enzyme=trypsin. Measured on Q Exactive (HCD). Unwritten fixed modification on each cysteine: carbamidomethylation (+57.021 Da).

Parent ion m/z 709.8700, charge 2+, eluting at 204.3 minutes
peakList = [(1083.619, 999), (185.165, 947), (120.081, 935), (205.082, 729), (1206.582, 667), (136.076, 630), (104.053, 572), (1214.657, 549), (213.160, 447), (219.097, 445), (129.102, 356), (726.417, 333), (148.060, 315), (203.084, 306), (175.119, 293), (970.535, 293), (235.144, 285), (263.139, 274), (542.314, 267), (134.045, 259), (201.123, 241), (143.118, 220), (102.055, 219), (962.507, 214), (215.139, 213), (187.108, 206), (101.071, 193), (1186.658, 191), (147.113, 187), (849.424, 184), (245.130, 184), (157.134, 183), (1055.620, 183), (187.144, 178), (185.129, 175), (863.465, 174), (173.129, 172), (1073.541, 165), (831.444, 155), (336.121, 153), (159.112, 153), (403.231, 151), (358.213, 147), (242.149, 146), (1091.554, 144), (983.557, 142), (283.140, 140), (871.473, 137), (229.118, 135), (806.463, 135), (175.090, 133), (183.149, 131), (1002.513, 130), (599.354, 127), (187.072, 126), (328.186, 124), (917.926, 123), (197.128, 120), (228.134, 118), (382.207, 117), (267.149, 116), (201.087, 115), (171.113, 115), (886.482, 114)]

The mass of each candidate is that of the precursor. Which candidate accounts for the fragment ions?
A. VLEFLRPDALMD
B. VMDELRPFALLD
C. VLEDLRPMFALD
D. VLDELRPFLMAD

Answer D: VLDELRPFLMAD.

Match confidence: 99%
Assigned peaks:
- imm E, 102.055
- imm M, 104.053
- imm F, 120.081
- y1, 134.045
- MA-CO internal, 175.090
- a2, 185.165
- y2-H2O, 187.072
- LD-CO internal, 201.123
- MA internal, 203.084
- y2, 205.082
- b2, 213.160
- LD internal, 229.118
- PF internal, 245.130
- b3, 328.186
- y3, 336.121
- PFL internal, 358.213
- b7-H2O++, 403.231
- b9++, 542.314
- b6, 726.417
- y7, 849.424
- y8, 962.507
- b8, 970.535
- a9, 1055.620
- y9-H2O, 1073.541
- b9, 1083.619
- y9, 1091.554
- a10, 1186.658
- y10, 1206.582
- b10, 1214.657